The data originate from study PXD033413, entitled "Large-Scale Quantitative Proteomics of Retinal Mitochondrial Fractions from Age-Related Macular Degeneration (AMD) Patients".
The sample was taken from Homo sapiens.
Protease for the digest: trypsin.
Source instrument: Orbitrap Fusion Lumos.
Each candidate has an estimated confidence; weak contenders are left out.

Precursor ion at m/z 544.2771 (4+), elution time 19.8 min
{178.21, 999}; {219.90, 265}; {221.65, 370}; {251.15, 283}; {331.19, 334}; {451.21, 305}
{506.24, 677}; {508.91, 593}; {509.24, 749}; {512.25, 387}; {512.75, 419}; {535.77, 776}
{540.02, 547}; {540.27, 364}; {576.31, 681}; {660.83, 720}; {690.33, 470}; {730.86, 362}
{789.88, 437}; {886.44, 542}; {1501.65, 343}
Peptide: KRNDTVGDHPAQMQHKPSK (0.90)
Calculated monoisotopic mass: 2173.0811 Da
Error: -0.8 ppm
Source protein: Consortin (CNST, Q6PJW8)
Protein positions: 625-643
Taxon: Homo sapiens
Neutral mass: 2173.079 Da
Residues the ladder does not order: K1-V6, G7-D8, P10-Q14, H15-K16, P17-K19
Fragment assignments:
y_3 331.19
y_10++ 576.31
y_13++ 730.86
b_8 886.44
b_9++ 512.25
b_14++ 789.88
precursor-NH3++++ 540.02
precursor-NH3++++ isotope 540.27